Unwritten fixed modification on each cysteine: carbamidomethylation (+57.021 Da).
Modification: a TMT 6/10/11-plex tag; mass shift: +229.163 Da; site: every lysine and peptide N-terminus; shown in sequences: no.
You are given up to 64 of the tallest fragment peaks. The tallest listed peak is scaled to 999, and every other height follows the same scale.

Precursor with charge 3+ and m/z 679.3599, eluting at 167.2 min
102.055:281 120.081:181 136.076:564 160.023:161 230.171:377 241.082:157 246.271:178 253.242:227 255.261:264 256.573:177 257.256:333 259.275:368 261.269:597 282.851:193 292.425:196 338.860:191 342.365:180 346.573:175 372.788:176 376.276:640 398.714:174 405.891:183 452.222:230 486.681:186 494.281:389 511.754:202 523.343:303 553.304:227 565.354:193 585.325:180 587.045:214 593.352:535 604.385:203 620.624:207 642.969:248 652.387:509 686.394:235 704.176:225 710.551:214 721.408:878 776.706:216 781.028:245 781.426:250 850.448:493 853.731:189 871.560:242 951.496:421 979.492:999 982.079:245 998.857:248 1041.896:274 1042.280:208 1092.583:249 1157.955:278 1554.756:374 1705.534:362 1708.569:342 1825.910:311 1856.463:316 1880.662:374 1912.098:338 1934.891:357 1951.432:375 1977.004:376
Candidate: TYVQEEIYEEFK - 0.99
Modifications: only the fixed ones | Explained intensity: 37% | Backbone bonds with an ion: 10 of 11 | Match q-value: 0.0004 | Protein match: Omega-crystallin (MGAL_10B023521, A0A8B6GKQ4) | Taxon: Mytilus galloprovincialis | Observed mass: 2035.058 Da | Order taken from the database: T1-Y2
Explained peaks: 376.276 [y1], 523.343 [y2], 652.387 [y3], 781.426 [y4], 494.281 [b2], 593.352 [b3], 721.408 [b4], 850.448 [b5], 979.492 [b6], 1092.583 [b7], 565.354 [a3], 951.496 [a6], 102.055 [immonium E], 120.081 [immonium F], 136.076 [immonium Y], 230.171 [tag ion]

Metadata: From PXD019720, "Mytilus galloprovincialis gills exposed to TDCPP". Sample source (organism): Mytilus galloprovincialis. Experimental condition: run type: fraction series; material: gills; mixed conditions: control, solvent control (acetone) and TDCPP 10 µg/L at 7 and 28 days; extract: high pH reversed-phase peptide fraction; fraction: fraction 3. Peptides were generated by digestion with trypsin. Spectra from LTQ Orbitrap Elite.